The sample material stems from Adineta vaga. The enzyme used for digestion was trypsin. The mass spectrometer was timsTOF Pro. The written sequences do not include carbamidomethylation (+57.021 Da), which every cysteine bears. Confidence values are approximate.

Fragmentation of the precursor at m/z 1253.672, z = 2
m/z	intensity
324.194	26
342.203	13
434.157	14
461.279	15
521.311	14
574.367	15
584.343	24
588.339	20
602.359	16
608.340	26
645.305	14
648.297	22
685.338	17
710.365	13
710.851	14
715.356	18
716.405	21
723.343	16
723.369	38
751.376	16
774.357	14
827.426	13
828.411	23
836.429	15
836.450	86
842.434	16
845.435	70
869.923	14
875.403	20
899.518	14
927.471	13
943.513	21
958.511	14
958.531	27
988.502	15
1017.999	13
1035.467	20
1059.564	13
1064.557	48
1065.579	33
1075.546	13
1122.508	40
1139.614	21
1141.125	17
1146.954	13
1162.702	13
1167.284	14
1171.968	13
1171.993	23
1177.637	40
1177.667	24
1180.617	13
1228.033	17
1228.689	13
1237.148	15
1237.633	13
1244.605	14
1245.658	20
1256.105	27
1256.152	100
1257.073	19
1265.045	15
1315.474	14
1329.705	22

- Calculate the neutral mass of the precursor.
  Multiplying (m/z − 1.00728) by 2 gives a neutral mass of 2505.329 Da.

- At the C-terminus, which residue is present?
  K = lysine.

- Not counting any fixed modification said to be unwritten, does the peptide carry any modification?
  Nope.

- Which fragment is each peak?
  521.311	y4
608.340	y5
723.369	y6
836.450	y7
1064.557	y9
1177.637	y10
1139.614	y19²⁺
342.203	b3
602.359	b5
716.405	b6
845.435	b7
958.531	b8
1329.705	b11
1180.617	y20-NH3²⁺
324.194	b3-H2O
584.343	b5-H2O
827.426	b7-H2O
828.411	b7-NH3

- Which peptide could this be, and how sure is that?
  EVLFLNELEEILDIIDSQVFK
Probability correct: 99%

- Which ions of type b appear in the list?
  b3, b5, b6, b7, b8 and b11.

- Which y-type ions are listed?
  y4, y5, y6, y7, y9, y10 and y19.